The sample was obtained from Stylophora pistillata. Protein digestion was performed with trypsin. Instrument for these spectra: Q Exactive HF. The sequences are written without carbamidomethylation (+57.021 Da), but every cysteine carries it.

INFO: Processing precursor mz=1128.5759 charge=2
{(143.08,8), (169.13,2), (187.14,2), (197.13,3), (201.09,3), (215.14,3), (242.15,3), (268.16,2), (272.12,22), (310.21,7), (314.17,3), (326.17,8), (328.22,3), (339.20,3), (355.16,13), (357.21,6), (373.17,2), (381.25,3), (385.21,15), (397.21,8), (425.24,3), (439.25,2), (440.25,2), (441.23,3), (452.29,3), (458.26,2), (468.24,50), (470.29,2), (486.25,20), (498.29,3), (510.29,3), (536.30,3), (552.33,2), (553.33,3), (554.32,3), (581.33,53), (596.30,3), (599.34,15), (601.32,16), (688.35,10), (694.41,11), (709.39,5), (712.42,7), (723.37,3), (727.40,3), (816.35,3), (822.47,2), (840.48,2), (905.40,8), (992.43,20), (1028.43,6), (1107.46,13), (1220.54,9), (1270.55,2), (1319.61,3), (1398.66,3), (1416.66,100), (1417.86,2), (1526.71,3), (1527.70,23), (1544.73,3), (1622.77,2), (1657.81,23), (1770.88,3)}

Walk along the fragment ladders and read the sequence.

A neutral mass of 2255.137 Da follows from the precursor at m/z 1128.5759 with charge 2+.

y series, reading in from the C-terminus, initial value water plus a proton (19.018):
y? 601.32: +582.30 = a gap that this step does not resolve
y? 688.35: +87.03 = S
y? 905.40: +217.05 = a gap that may be C(+57.02) + G (this step gives no order)
y? 992.43: +87.03 = S
y? 1107.46: +115.03 = D
y? 1220.54: +113.08 = L/I
y? 1319.61: +99.07 = V
y? 1416.66: +97.05 = P
y? 1544.73: +128.07 = Q
y? 1657.81: +113.08 = L/I
y? 1770.88: +113.07 = L/I
From the last y ion up to MH+: 485.26 = a gap that this step does not resolve

The b-ion series, read from the N-terminus, with a start of 1.007 (one proton):
b2 143.08: +142.07 = a gap consistent with A + A
b3 272.12: +129.04 = E
b4 385.21: +113.09 = L/I
b5 486.25: +101.04 = T
b6 599.34: +113.09 = L/I
b7 712.42: +113.08 = L/I
b8 840.48: +128.06 = Q

From these steps alone: [142.07]ELTLLQPVLDS[217.05]S[582.30]. Any L could be I.

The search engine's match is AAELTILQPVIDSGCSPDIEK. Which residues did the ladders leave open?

142.07: AA, 142.074 by calculation
217.05: GC[+57.0215], 217.052 by calculation
582.30: PDIEK, 582.301 by calculation
The peptide's calculated mass is 2255.136 Da.

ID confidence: almost certain, 99%
Explained peaks: 143.08 b2, 169.13 int PV-CO, 187.14 int LT-CO, 197.13 int PV, 201.09 int AE, 215.14 int LT, 242.15 int LQ, 272.12 b3, 310.21 int PVI, 314.17 int AEL, 326.17 int PDI, 328.22 int LTI, 339.20 int LQP, 357.21 a4, 373.17 int IDSG, 385.21 b4, 425.24 int PVID, 452.29 int ILQP, 458.26 a5, 468.24 b5-H2O, 486.25 b5, 581.33 b6-H2O, 599.34 b6, 601.32 y5, 688.35 y6, 694.41 b7-H2O, 712.42 b7, 822.47 b8-H2O, 840.48 b8, 905.40 y8, 992.43 y9, 1107.46 y10, 1220.54 y11, 1319.61 y12, 1398.66 y13-H2O, 1416.66 y13, 1526.71 y14-H2O, 1527.70 y14-NH3, 1544.73 y14, 1657.81 y15, 1770.88 y16